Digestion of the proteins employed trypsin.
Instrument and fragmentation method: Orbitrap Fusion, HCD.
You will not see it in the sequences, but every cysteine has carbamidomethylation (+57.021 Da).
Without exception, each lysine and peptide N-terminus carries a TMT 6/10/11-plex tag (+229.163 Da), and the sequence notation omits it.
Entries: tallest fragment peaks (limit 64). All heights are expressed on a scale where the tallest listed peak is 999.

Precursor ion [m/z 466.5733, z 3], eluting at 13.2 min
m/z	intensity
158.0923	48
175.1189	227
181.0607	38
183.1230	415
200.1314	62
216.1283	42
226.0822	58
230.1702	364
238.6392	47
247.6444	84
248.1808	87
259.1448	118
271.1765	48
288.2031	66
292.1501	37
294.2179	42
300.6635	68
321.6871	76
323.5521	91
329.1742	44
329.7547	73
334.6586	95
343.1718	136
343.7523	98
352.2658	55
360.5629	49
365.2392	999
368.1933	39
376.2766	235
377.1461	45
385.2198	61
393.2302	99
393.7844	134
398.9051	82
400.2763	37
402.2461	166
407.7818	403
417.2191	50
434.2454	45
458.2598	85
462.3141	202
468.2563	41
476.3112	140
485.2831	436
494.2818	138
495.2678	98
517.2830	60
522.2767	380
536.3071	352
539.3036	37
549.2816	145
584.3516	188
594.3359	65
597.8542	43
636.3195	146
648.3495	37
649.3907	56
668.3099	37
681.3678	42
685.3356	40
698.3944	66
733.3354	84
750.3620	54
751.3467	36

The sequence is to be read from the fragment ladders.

Precursor record: m/z 466.5733 | charge 3+ | neutral mass 1396.698 Da.

y ions: C-terminus first, starting mass water plus a proton (19.018):
y1 175.1189: +156.1011 = R
y2 288.2031: +113.0842 = L/I
y3 402.2461: +114.0430 = N
y4 549.2816: +147.0355 = M(+15.99)
y5 648.3495: +99.0679 = V
Subtract the last y ion from the whole peptide (MH+): 749.36 = residues left unassigned

Starting from a proton (1.007), the b series reads from the N-terminus:
b1 393.2302: +392.2229 = Y with the terminal +229.16
b2 522.2767: +129.0465 = E
b3 636.3195: +114.0428 = N
b4 750.3620: +114.0425 = N

YENNVM(ox)NIR is the matched peptide, and its calculated mass is 1396.697 Da. Caveat: nothing in these steps tells L from I.

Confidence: 0.99
Peak identities:
mz,ion
158.0923,y1-17
175.1189,y1
230.1702,whole tag
271.1765,y2-17
288.2031,y2
365.2392,a1
385.2198,y3-17
393.2302,b1
402.2461,y3
485.2831,y4-64
494.2818,a2
522.2767,b2
549.2816,y4
584.3516,y5-64
636.3195,b3
648.3495,y5
698.3944,y6-64
733.3354,b4-17
750.3620,b4